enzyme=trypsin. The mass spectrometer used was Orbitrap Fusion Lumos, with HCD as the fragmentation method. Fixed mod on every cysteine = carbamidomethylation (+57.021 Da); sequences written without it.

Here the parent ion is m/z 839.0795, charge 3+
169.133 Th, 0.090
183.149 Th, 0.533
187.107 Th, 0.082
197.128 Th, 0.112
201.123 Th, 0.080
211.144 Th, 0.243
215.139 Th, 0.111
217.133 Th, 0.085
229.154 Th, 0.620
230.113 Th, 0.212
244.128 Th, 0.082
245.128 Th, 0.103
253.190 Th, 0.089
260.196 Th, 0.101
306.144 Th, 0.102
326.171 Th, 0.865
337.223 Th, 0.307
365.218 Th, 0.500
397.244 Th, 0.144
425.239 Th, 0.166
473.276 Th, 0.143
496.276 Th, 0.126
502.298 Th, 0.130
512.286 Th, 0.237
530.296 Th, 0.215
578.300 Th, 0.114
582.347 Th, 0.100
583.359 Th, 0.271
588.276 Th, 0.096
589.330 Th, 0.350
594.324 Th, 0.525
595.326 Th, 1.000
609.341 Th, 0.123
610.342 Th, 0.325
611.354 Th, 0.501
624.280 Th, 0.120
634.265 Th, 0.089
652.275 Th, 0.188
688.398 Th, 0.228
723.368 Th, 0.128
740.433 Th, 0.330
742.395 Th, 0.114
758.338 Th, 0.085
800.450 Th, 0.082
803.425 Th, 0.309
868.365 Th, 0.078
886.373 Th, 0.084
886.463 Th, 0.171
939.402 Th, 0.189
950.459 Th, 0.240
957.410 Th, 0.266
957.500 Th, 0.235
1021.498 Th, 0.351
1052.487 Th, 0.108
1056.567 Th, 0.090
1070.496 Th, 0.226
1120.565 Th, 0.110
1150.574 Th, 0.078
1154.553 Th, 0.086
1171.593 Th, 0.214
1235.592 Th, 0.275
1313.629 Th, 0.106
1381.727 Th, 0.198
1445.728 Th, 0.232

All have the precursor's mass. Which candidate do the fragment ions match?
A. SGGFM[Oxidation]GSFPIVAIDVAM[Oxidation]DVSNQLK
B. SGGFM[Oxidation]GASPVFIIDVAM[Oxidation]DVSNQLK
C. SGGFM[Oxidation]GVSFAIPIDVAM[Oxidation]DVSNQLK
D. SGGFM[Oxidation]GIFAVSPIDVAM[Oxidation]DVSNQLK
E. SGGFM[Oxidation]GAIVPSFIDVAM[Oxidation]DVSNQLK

C; SGGFM[Oxidation]GVSFAIPIDVAM[Oxidation]DVSNQLK.

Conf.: secure, 99%
Ion assignments: 260.196 y_2 | 502.298 y_4 | 589.330 y_5 | 688.398 y_6 | 803.425 y_7 | 950.459 y_8 | 1021.498 y_9 | 1120.565 y_10 | 1235.592 y_11 | 1445.728 y_13 | 723.368 y_13^2+ | 652.275 b_7 | 886.373 b_9 | 957.410 b_10 | 1070.496 b_11 | 886.463 y_8-CH4SO | 957.500 y_9-CH4SO | 1056.567 y_10-CH4SO | 1171.593 y_11-CH4SO | 1381.727 y_13-CH4SO | 588.276 b_7-CH4SO | 634.265 b_7-H2O | 868.365 b_9-H2O | 939.402 b_10-H2O | 1052.487 b_11-H2O | 624.280 a_7 | 244.128 internal GVS | 306.144 internal SFA | 326.171 internal PID | 425.239 internal PIDV | 496.276 internal PIDVA